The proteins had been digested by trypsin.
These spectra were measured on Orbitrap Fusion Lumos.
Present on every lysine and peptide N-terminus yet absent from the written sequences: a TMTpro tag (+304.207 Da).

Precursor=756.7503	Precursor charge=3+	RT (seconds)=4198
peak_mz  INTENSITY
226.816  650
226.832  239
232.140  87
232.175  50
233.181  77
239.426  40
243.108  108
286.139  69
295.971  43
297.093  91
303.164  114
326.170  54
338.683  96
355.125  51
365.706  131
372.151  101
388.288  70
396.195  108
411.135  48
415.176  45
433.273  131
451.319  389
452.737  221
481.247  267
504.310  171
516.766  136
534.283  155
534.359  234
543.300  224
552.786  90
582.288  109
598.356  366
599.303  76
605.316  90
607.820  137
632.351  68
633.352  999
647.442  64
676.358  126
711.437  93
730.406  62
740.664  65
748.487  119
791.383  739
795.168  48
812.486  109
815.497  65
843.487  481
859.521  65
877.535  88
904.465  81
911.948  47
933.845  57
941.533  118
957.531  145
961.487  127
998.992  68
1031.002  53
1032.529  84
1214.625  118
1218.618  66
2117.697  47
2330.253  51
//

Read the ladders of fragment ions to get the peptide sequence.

For precursor m/z 756.7503 and charge 3+: neutral mass 2267.229 Da.

From the C-terminus, the y series, with water plus one proton (19.018) as its origin:
y1 451.319: +432.301 = K(+304.21)
y2 598.356: +147.037 = M(+15.99)
y3 711.437: +113.081 = L/I
y4 812.486: +101.049 = T
y5 941.533: +129.047 = E
Delta mass, final y ion to intact peptide (MH+): 1326.70 = a gap, not read here

The b-ion series, read from the N-terminus, with a start of 1.007 (one proton):
b1 433.273: +432.266 = Q with the terminal +304.21
b2 504.310: +71.037 = A
b3 633.352: +129.042 = E
b4 730.406: +97.054 = P
b5 843.487: +113.081 = L/I
b6 957.531: +114.044 = N
b8 1214.625: +257.094 = possibly E + Q

The complement of y 941.533 lies 113.09 from b 1214.625: L/I

The steps fix QAEPLN[257.094 Da]LETLM(+15.99)K, where a mass stands for residues that they leave open. L stands for leucine or isoleucine, which have the same mass.

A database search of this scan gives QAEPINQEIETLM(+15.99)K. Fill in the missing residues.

QE weighs 257.101, for the gap of 257.094.
The peptide's calculated mass is 2267.233 Da.

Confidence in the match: confident
Peaks accounted for: 372.151: int NQE, 433.273: b_1, 451.319: y_1, 504.310: b_2, 534.359: y_2-64, 582.288: int PINQE, 598.356: y_2, 633.352: b_3, 647.442: y_3-64, 711.437: y_3, 730.406: b_4, 748.487: y_4-64, 812.486: y_4, 815.497: a_5, 843.487: b_5, 877.535: y_5-64, 941.533: y_5, 957.531: b_6, 1214.625: b_8
Further peaks fit a co-eluting peptide: NDAADLGAAGGM(+15.99)GGMGGMGGM(+15.99)M (3+), giving 297.093: y_2, 411.135: y_4, 534.283: b_2, 676.358: b_4, 791.383: b_5, 904.465: b_6, 961.487: b_7, 1032.529: b_8